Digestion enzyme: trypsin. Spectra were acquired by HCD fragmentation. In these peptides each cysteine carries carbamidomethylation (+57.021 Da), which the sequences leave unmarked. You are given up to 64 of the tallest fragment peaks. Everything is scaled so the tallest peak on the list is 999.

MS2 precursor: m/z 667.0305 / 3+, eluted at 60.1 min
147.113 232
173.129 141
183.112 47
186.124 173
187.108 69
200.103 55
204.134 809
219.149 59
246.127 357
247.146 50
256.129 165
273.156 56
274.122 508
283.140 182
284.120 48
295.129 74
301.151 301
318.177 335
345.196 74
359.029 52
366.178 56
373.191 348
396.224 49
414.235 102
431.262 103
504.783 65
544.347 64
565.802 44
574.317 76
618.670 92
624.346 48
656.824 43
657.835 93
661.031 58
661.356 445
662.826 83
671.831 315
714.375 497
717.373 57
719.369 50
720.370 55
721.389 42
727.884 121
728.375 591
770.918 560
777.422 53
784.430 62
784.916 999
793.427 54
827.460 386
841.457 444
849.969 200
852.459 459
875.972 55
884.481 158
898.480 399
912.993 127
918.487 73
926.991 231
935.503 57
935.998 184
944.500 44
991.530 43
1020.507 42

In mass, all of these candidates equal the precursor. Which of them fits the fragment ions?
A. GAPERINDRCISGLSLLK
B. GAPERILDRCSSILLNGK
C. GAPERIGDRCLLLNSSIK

Choose B, GAPERILDRCSSILLNGK. Matched b and y ions: 4 for A, 16 for B and 4 for C.

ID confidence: 0.99
Peaks accounted for:
  147.113 y_1
  186.124 y_2-H2O
  187.108 y_2-NH3
  204.134 y_2
  301.151 y_3-NH3
  318.177 y_3
  414.235 y_4-NH3
  431.262 y_4
  504.783 b_9²⁺
  544.347 y_5
  565.802 y_10-NH3²⁺
  574.317 y_10²⁺
  624.346 b_6
  661.031 precursor-H2O³⁺
  661.356 precursor-NH3³⁺
  662.826 b_12-H2O²⁺
  671.831 b_12²⁺
  719.369 b_13-H2O²⁺
  728.375 b_13²⁺
  784.916 b_14²⁺
  841.457 b_15²⁺
  852.459 b_8
  898.480 b_16²⁺
  926.991 b_17²⁺
  991.530 y_9